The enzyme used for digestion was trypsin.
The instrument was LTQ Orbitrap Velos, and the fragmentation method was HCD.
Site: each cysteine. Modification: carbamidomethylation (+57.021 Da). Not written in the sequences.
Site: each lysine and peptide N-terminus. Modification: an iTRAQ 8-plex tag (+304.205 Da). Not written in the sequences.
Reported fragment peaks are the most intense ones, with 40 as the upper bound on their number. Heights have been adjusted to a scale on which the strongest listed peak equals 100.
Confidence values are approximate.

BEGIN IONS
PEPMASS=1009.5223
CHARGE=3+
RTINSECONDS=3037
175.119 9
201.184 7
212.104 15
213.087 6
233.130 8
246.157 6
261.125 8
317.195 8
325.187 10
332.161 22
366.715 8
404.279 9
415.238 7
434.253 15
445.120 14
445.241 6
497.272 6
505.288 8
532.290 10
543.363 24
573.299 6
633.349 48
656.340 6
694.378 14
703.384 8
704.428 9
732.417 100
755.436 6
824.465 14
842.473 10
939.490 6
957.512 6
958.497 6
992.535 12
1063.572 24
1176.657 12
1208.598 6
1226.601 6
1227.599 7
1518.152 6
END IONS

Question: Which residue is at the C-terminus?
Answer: Residue: arginine (R).

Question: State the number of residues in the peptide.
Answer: 25 residues in total.

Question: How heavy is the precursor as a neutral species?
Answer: 3025.545 Da. Working: subtract the proton mass 1.00728 from the m/z, then multiply by 3.

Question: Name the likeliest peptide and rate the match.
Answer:
- EAQVPYALQTFAIGM[Oxidation]EDSPDLLAAR (99%)

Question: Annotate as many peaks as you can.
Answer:
y1: 175.119
int PD: 213.087
int PY-CO: 233.130
y2: 246.157
int PY: 261.125
y3: 317.195
int QVP: 325.187
int PYA: 332.161
b1: 434.253
int PYAL: 445.241
b2: 505.288
y5: 543.363
int PYALQ: 573.299
b3: 633.349
a4: 704.428
b4: 732.417
y7: 755.436
y8-H2O: 824.465
y8: 842.473
y9-H2O: 939.490
y9: 957.512
b6: 992.535
b7: 1063.572
b8: 1176.657
y12-CH4SO: 1226.601
y12-CH4SO 13C: 1227.599

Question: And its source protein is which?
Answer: Asparagine synthetase [glutamine-hydrolyzing] (Asns, P49088, Rattus norvegicus), residues 276 to 300.

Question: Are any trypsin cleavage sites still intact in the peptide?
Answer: Missed sites: 0.

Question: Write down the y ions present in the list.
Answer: y1, y2, y3, y5, y7, y8 and y9.